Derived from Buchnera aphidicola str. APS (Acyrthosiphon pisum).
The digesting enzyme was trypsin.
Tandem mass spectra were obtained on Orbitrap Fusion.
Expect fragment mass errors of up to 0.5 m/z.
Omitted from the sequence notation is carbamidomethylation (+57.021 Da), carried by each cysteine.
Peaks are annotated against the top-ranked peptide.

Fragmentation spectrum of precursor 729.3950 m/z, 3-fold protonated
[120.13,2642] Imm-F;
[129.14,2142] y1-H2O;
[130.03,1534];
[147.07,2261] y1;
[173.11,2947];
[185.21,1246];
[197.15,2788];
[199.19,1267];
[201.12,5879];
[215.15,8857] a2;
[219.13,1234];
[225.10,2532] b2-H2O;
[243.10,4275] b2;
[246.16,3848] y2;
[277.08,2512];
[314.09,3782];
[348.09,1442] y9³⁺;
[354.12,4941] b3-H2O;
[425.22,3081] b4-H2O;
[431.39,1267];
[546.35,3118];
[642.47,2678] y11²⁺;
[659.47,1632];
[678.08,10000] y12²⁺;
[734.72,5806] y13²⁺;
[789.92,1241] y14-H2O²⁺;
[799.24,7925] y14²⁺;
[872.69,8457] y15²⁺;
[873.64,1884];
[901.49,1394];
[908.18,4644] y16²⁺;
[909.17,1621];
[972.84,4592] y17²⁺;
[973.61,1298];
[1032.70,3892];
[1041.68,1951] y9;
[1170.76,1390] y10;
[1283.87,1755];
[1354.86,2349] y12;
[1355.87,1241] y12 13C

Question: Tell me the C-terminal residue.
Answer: Lysine, i.e. K.

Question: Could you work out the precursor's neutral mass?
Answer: The calculation (m/z − 1.00728) × 3 returns 2185.163 Da.

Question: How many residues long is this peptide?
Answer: A total of 19 residues.

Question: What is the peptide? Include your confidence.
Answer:
1. ELEAFEIALENVRPTVEVK (0.99)

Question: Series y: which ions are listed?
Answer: y1, y2, y9, y10, y11, y12, y13, y14, y15, y16 and y17.